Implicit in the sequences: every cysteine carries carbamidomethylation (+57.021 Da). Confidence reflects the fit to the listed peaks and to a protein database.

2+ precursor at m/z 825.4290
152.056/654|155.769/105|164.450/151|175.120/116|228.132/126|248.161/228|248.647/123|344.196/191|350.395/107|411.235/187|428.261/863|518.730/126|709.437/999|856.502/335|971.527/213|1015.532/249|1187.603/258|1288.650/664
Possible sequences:
1. FTITSEDFPALPGVR 0.99
Formula: C76H116N18O23; Calculated mass: 1648.8461 Da; From protein: NOT2/NOT3/NOT5 C-terminal domain-containing protein (tag-153, H2L031); Neutral mass: 1648.843 Da; Residues whose order the peaks leave open: F1-I3, S5-E6, P9-L11, P12-V14
Peak identities:
mz,ion
175.120,y1
344.196,b3-H2O
411.235,y4-NH3
428.261,y4
709.437,y7
856.502,y8
971.527,y9
1187.603,y11
1288.650,y12

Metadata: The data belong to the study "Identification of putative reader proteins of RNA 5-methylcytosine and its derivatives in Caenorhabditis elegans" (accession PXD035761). Taxon: Caenorhabditis elegans. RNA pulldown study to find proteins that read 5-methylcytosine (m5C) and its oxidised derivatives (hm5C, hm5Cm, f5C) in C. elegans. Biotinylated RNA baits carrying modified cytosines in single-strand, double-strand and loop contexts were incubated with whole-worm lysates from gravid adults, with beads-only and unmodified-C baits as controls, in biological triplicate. Conditions of this sample: material: whole worm lysate, RNA bait pulldown; time: gravid adult; medium: NGM plates with E. coli HB101. The proteins had been digested by trypsin. Instrument: Q Exactive. Charge deconvolution was applied to those fragments whose charge was readable.